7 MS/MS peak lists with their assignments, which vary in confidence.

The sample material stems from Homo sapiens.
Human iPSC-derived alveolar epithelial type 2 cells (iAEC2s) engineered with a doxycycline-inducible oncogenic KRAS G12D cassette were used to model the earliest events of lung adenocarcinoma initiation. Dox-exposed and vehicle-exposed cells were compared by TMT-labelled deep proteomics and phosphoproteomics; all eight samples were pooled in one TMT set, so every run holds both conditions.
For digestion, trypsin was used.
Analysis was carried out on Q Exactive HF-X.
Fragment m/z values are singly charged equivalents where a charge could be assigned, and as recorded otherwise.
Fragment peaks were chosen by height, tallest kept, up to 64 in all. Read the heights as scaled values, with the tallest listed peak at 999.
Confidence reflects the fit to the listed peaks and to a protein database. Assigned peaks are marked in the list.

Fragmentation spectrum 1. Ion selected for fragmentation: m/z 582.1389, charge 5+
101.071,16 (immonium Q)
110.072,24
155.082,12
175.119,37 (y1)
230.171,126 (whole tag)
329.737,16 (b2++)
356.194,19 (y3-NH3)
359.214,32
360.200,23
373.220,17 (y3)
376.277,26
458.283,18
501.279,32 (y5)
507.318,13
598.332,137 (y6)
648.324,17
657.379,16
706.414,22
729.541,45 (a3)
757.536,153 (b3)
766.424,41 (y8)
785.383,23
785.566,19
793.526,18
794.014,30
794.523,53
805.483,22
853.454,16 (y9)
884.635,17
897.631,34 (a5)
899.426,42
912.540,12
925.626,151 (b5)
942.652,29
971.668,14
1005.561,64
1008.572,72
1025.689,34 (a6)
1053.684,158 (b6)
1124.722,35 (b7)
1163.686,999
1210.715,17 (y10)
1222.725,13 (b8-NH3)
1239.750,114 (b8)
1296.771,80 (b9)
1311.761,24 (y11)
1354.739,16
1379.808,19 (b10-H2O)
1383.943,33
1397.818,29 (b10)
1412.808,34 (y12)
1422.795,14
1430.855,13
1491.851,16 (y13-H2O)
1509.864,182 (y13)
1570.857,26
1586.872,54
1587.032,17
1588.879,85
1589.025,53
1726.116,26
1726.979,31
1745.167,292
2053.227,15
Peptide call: (+229.16)-AK(+229.16)VPAQAN(+0.98)GTPTTK(+229.16)SPAPGAPTR (very likely)
Precursor mass error: -0.4 ppm
Protein: Myb-binding protein 1A (MYBBP1A, Q9BQG0)
Location: 1218-1240
Order not shown by the fragments: A1-K2, P4-A5, P16-A17, G19-A20, P21-T22

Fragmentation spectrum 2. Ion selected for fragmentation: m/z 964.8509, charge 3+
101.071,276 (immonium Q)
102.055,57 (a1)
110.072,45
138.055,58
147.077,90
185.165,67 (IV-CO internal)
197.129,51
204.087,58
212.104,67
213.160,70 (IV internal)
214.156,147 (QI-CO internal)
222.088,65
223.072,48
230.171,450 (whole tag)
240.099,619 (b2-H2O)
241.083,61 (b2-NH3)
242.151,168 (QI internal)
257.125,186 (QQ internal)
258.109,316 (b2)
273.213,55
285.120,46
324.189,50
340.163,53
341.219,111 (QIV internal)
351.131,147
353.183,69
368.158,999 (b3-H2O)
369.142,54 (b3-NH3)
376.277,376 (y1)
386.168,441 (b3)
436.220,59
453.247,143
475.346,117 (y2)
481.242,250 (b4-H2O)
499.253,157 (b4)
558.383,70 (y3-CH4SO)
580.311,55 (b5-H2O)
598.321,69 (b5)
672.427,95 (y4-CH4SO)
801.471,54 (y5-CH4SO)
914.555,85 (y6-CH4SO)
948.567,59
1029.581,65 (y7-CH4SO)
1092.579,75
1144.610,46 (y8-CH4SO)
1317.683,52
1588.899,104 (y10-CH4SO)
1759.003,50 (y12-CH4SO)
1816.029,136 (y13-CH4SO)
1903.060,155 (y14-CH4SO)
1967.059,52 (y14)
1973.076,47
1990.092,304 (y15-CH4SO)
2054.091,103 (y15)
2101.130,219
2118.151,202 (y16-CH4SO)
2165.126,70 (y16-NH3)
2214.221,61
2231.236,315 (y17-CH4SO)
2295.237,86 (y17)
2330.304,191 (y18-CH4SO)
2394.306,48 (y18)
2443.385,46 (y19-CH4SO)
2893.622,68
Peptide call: EQQIVIQSSGGLSK(+229.16)DDIENM(+15.99)VK(+229.16) (very likely)
Precursor mass error: -0.2 ppm
Protein: Stress-70 protein, mitochondrial (HSPA9, P38646)
Location: 542-563
Order not shown by the fragments: E1-Q2, I6-Q7, S9-M20

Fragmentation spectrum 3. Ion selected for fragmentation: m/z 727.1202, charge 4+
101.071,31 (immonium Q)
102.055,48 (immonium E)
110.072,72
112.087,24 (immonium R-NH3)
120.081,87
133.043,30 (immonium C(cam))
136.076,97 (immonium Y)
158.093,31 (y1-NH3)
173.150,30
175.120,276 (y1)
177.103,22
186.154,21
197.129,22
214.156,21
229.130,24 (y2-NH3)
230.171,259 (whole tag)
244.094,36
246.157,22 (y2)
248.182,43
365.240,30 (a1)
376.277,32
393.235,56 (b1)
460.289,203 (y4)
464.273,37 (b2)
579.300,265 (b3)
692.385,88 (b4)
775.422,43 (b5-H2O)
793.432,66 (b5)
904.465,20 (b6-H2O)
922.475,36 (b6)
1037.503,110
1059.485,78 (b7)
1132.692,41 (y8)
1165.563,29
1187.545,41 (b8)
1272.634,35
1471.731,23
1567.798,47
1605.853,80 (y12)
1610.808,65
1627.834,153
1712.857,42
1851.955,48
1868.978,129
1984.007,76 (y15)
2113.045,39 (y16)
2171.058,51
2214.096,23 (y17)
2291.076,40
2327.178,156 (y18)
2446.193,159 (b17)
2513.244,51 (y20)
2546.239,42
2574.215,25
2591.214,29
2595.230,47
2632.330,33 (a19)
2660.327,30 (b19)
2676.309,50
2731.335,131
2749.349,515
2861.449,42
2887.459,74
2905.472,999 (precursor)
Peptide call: (+229.16)-YADLTEDQLPSC(+57.02)ESLK(+229.16)DTIAR, carrying a sodium ion in place of a proton (+21.982 Da) at an undetermined site (very likely)
Protein: Phosphoglycerate mutase 1 (PGAM1, P18669)
Location: 142-162

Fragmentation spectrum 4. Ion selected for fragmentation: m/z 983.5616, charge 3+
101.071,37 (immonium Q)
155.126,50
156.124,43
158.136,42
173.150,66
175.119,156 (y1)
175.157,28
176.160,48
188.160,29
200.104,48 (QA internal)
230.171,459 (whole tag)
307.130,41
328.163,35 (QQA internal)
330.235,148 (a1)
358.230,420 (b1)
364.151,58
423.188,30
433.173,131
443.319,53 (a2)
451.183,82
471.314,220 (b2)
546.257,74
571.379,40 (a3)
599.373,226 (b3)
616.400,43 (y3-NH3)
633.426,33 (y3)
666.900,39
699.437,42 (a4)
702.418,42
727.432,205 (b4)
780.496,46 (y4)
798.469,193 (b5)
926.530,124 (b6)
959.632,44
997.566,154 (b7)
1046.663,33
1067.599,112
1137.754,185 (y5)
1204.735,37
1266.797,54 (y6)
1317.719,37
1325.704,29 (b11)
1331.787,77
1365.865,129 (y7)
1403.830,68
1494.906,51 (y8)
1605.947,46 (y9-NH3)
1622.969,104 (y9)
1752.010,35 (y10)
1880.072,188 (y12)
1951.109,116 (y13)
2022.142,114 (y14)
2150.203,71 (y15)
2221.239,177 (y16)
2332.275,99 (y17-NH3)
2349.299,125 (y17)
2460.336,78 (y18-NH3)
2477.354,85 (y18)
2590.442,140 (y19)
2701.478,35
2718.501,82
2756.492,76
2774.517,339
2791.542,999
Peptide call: (+229.16)-QLQQAQAAGAEQEVEK(+229.16)FTK(+229.16)R with an M+1 precursor (near certain)
Protein: Flap endonuclease 1 (FEN1, P39748)
Location: 110-129
Order not shown by the fragments: G9-A10, T18-K19

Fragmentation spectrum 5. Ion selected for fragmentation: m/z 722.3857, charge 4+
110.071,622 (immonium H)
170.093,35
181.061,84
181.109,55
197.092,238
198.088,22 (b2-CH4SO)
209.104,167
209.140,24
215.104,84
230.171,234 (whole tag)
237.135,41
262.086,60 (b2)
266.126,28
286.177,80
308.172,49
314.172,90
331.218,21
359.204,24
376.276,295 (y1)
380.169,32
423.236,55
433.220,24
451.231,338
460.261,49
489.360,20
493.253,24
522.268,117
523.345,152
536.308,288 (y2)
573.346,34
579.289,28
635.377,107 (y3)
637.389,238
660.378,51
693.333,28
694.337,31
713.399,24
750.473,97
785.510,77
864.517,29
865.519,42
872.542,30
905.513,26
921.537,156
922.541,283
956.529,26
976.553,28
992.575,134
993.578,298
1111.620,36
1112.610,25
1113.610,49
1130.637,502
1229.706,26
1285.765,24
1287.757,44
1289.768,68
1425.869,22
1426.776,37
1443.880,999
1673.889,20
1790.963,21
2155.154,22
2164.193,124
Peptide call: NM(+15.99)SVIAHVDHGK(+229.16)STLTDSLVC(+57.02)K(+229.16) (long shot) or (+229.16)-FRPMASC(+57.02)LSTVWTC(+57.02)VIIVC(+57.02)K(+229.16) (long shot) or (+229.16)-TM(+15.99)SEQERK(+229.16)HVDGC(+57.02)AIFFK(+229.16) (long shot)

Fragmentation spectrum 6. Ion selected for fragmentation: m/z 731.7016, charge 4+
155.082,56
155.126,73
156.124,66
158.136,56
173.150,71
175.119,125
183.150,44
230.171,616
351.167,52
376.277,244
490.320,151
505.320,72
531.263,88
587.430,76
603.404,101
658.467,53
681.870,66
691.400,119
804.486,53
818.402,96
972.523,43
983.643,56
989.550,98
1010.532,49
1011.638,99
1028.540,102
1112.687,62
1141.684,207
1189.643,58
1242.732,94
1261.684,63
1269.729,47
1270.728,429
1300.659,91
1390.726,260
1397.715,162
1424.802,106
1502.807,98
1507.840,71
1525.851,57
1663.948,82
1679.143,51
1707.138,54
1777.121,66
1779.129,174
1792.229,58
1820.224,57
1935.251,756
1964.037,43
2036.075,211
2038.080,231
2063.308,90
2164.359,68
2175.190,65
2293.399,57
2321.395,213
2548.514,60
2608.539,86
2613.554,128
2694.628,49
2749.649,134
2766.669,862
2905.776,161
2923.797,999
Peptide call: not identified

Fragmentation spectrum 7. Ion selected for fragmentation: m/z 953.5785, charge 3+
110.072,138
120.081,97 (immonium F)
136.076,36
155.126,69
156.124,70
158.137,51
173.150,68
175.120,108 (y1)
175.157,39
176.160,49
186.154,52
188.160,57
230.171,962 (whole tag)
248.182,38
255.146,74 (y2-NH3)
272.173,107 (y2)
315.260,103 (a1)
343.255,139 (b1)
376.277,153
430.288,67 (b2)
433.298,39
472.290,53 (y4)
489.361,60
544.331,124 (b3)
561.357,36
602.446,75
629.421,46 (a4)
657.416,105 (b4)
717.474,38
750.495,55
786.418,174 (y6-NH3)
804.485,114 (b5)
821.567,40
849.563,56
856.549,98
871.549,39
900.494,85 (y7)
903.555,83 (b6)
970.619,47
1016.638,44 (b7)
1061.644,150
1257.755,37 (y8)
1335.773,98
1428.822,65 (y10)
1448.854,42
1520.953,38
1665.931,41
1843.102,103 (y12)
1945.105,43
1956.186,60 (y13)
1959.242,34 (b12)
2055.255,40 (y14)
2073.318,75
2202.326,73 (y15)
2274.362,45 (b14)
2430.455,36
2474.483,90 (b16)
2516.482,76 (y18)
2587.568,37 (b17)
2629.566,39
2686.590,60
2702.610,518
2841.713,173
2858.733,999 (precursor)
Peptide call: (+229.16)-LSNIFVIGK(+229.16)GNK(+229.16)PW(+31.99)ISLPR (very likely)
Precursor mass error: -0.5 ppm
Protein: Small ribosomal subunit protein eS4, X isoform (RPS4X, P62701)
Location: 222-240
Order not shown by the fragments: G8-K9, G10-N11, P13-W14